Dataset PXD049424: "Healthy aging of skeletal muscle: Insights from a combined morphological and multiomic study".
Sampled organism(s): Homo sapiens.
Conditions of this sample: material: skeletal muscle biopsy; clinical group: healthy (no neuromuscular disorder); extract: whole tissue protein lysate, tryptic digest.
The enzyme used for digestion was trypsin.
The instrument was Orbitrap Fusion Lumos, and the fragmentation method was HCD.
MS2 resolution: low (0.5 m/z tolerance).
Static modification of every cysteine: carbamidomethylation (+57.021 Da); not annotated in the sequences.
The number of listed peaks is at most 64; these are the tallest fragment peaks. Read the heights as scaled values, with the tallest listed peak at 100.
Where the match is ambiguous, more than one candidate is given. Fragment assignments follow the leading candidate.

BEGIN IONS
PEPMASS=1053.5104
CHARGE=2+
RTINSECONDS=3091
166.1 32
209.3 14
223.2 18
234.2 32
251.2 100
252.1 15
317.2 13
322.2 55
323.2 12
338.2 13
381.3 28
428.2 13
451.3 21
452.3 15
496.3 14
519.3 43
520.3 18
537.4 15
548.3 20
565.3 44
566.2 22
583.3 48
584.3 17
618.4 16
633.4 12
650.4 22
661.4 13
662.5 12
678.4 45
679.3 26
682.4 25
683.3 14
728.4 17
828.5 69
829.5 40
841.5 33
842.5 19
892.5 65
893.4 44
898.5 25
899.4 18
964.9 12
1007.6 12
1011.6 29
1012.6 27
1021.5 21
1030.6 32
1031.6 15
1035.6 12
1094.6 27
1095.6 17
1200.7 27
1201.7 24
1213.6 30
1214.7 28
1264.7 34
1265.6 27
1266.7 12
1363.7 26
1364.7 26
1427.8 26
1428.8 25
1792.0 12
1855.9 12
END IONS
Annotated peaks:
  381.3 y3 +SM[Oxidation]K
  496.3 y4 +D
  583.3 y5 +S
  682.4 y6 +V
  892.5 y8 +PL
  1007.6 y9 +D
  1094.6 y10 +S
  1264.7 y12 +GI
  1427.8 y13 +Y
  828.5 y15(2+) +N[Deamidated]L
  1855.9 y17 +AE
  251.2 b2 +IH
  322.2 b3 +A
  451.3 b4 +E
  842.5 b7 +N[Deamidated]LY
  1214.7 b11
  565.3 y5-H2O
  548.3 b5-H2O
  661.4 b6-H2O
  223.2 a2
  566.2 y5-H2O isotope
  584.3 y5 isotope
  683.3 y6 isotope
  893.4 y8 isotope
  1095.6 y10 isotope
  1265.6 y12 isotope
  1428.8 y13 isotope
Best hit: IHAEN[Deamidated]LYGISDPLVSDSM[Oxidation]K
P(correct): 0.70
Competing matches: IHAENLYGISDPLVSDSM[Oxidation]K as its M+1 isotope [0.15]
The 1 Da shift has two readings: isotope or deamidation.
Protein's organism: Homo sapiens